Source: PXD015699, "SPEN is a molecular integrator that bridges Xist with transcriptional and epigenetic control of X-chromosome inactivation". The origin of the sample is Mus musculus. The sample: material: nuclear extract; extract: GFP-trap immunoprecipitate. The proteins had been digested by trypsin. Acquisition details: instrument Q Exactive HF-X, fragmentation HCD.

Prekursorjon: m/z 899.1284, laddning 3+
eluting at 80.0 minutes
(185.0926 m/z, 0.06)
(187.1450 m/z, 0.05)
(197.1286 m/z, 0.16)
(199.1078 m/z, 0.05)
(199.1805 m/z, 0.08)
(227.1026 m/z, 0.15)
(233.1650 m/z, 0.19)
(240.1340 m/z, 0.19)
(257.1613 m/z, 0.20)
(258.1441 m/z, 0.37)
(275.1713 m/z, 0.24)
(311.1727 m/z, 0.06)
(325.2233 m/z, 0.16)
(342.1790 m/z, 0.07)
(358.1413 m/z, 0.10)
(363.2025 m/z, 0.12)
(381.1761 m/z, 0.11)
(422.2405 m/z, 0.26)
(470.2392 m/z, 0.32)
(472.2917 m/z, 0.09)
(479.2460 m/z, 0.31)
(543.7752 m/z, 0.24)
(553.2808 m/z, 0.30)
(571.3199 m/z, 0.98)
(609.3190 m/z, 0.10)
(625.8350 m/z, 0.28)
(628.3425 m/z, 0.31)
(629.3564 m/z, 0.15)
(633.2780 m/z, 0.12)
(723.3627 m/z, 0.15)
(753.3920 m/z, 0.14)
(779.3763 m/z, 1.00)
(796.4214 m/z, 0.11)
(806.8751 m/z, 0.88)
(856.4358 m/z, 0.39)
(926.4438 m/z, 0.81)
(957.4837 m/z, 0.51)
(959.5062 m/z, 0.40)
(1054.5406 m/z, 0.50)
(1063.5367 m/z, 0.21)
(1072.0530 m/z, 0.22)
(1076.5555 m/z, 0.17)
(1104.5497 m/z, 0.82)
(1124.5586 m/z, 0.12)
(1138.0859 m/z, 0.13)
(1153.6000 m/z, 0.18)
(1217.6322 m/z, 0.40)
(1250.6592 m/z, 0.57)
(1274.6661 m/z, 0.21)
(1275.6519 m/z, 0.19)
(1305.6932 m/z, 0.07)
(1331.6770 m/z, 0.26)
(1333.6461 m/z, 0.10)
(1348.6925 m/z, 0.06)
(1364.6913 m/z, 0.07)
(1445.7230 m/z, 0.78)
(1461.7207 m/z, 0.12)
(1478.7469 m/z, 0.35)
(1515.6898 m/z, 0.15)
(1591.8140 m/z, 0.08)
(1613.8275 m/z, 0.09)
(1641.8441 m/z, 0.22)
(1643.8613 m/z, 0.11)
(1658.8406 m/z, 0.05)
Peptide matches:
* RLSVDGPMTFLGGNPVKFPEMFQK 99%
Formula: C123H191N31O33S2 | Theoretical neutral mass: 2694.3662 Da | Explained intensity: 78% | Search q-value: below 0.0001
Ion assignments: [(197.1286, "internal PV"), (199.1078, "internal PE-CO"), (227.1026, "internal PE"), (257.1613, "y2-H2O"), (258.1441, "y2-NH3"), (275.1713, "y2"), (311.1727, "internal NPV"), (325.2233, "internal PVK"), (342.1790, "internal LGGN"), (358.1413, "internal PEM"), (363.2025, "b7²⁺"), (422.2405, "y3"), (470.2392, "b9-H2O²⁺"), (472.2917, "internal PVKF"), (479.2460, "b9²⁺"), (543.7752, "b10-H2O²⁺"), (553.2808, "y4"), (571.3199, "b5"), (609.3190, "b11²⁺"), (625.8350, "y10²⁺"), (628.3425, "b6"), (723.3627, "b14²⁺"), (779.3763, "y6"), (796.4214, "y14²⁺"), (856.4358, "b8"), (926.4438, "y7"), (957.4837, "b9"), (1054.5406, "y8"), (1063.5367, "b20-NH3²⁺"), (1072.0530, "b20²⁺"), (1076.5555, "a10"), (1104.5497, "b10"), (1153.6000, "y9"), (1217.6322, "b11"), (1250.6592, "y10"), (1274.6661, "b12"), (1331.6770, "b13"), (1445.7230, "b14"), (1461.7207, "y13-NH3"), (1478.7469, "y13"), (1641.8441, "b16")]